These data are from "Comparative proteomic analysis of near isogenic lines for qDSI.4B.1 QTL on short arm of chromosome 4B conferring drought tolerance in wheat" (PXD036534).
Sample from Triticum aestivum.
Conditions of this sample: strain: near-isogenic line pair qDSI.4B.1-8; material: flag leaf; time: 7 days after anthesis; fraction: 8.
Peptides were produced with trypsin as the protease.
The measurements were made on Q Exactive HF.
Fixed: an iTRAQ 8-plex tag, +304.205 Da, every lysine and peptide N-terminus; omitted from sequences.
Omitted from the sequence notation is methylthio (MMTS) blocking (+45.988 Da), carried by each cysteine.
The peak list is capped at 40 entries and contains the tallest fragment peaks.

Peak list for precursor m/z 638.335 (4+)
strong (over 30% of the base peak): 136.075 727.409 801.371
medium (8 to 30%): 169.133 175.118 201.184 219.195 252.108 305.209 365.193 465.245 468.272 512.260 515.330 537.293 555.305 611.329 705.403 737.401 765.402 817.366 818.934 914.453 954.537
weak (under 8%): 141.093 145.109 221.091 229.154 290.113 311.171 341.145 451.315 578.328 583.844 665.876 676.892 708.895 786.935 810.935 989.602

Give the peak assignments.
y1+ (451.315) | y7++ (583.844) | y9++ (708.895) | y10++ (737.401) | y11++ (818.934) | b1+ (468.272) | b2+ (555.305) | b4+ (801.371) | b5+ (914.453) | y6-CH4SO+ (989.602) | y9-CH4SO++ (676.892) | y10-CH4SO++ (705.403) | y11-CH4SO++ (786.935) | b2-H2O+ (537.293) | internal-YG (221.091) | Imm-Y (136.075) | cleaved tag (305.209)

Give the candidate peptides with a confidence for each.
YSMDLYGSYIM[Oxidation]EGLRK, 99%

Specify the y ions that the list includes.
y1, y7, y9, y10 and y11.